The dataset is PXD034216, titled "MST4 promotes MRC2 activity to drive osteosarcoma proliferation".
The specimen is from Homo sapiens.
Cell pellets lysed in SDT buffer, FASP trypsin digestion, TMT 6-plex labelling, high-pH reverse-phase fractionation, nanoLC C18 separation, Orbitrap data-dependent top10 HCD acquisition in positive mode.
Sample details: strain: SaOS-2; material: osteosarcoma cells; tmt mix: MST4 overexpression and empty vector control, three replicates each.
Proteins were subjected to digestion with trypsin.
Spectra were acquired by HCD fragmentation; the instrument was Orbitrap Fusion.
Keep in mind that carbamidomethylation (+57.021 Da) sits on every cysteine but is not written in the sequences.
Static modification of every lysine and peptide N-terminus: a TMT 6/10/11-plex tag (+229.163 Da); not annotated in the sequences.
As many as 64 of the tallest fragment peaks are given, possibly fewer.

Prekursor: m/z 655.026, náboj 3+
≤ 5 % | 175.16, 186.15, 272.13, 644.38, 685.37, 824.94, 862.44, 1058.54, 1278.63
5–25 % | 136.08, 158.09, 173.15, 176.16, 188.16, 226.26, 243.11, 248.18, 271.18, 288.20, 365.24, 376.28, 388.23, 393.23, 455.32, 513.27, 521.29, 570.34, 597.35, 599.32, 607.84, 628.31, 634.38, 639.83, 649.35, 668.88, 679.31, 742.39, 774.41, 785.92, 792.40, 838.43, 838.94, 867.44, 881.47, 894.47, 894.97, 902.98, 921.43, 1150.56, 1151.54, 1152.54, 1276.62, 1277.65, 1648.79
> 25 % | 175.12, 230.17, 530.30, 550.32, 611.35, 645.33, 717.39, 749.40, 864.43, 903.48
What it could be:
- YQIDDKPN[+0.9840]NQIR (near certain)
Modified residues: deamidation on N8 | Molecular formula: C80[13C]8H141N21[15N]2O27 | Monoisotopic mass: 1962.0576 Da | Explained intensity: 72% | Backbone bonds with an ion: 10 of 11 | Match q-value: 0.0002 | From protein: Large ribosomal subunit protein mL65 (MRPS30, Q9NP92) | Position in protein: 231-242
Peak identities: 136.08 -> immonium Y; 158.09 -> y1-NH3; 175.12 -> y1; 230.17 -> intact tag; 243.11 -> internal-NQ; 271.18 -> y2-NH3; 288.20 -> y2; 365.24 -> a1; 393.23 -> b1; 455.32 -> internal-KP; 513.27 -> y4-NH3; 521.29 -> b2; 530.30 -> y4; 550.32 -> y7^2+; 570.34 -> internal-DKP; 599.32 -> y8-NH3^2+; 607.84 -> y8^2+; 611.35 -> b6^2+; 628.31 -> y5-NH3; 645.33 -> y5; 649.35 -> p-NH3^3+; 685.37 -> internal-DDKP; 717.39 -> b8^2+; 742.39 -> y6; 749.40 -> b4; 774.41 -> b9^2+; 785.92 -> y11^2+; 838.43 -> b10^2+; 838.94 -> b10^2+ isotope; 864.43 -> b5; 894.97 -> b11^2+